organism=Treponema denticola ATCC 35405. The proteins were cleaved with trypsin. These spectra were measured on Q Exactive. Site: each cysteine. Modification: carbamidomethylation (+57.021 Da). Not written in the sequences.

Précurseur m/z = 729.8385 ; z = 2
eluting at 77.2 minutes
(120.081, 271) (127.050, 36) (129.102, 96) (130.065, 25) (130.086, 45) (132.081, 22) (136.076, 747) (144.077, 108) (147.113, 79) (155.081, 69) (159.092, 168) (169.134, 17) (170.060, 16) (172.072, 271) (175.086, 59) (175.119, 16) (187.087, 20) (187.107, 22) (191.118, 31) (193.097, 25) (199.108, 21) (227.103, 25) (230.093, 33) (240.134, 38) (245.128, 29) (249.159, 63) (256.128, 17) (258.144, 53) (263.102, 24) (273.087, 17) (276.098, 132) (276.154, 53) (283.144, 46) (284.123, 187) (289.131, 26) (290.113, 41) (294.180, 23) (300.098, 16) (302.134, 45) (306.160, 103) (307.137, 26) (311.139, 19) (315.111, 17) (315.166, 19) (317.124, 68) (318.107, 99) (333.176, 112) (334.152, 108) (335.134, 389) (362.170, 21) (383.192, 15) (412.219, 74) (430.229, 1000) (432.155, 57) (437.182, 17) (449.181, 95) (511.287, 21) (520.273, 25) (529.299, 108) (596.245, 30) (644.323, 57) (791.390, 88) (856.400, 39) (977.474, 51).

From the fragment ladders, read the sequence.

The neutral mass is 1457.662 Da for the 2+ precursor at m/z 729.8385.

y series, reading in from the C-terminus, initial value water plus a proton (19.018):
y1 147.113: +128.095 = K
y2 276.154: +129.041 = E
y3 333.176: +57.022 = G
y4 430.229: +97.053 = P
y5 529.299: +99.070 = V
y6 644.323: +115.024 = D
y7 791.390: +147.067 = F
y8 977.474: +186.084 = W
From the last y ion to the whole peptide (MH+): 481.20 = an open gap

b ions read from the N-terminal end; the starting point is a proton (1.007):
b2 172.072: +171.065 = maybe G + N; order not shown
b3 335.134: +163.062 = Y

Across the two ladders, b 335.134 to the complement of y 977.474: 147.07 = F

The steps fix (171.065 Da)YFWFDVPGEK, where a mass stands for residues that they leave open.

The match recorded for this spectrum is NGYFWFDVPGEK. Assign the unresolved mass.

Gap 171.065 -> NG (171.064)
Whole peptide: calculated 1457.662 Da, measured 1457.662.

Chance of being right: 99%
Labelled peaks: immonium F = 120.08 | y1-18 = 129.10 | y1-17 = 130.09 | immonium Y = 136.08 | a2 = 144.08 | y1 = 147.11 | int(PG) = 155.08 | immonium W = 159.09 | b2 = 172.07 | y2-18 = 258.14 | int(FD) = 263.10 | y2 = 276.15 | int(YF-28) = 283.14 | int(PGE) = 284.12 | int(FW-28) = 306.16 | a3 = 307.14 | int(YF) = 311.14 | y3-18 = 315.17 | b3-18 = 317.12 | b3-17 = 318.11 | y3 = 333.18 | int(FW) = 334.15 | b3 = 335.13 | int(FDV) = 362.17 | int(VPGE) = 383.19 | y4-18 = 412.22 | y4 = 430.23 | int(WFD) = 449.18 | y5-18 = 511.29 | y5 = 529.30 | int(FWFD) = 596.25 | y6 = 644.32 | y7 = 791.39 | y8 = 977.47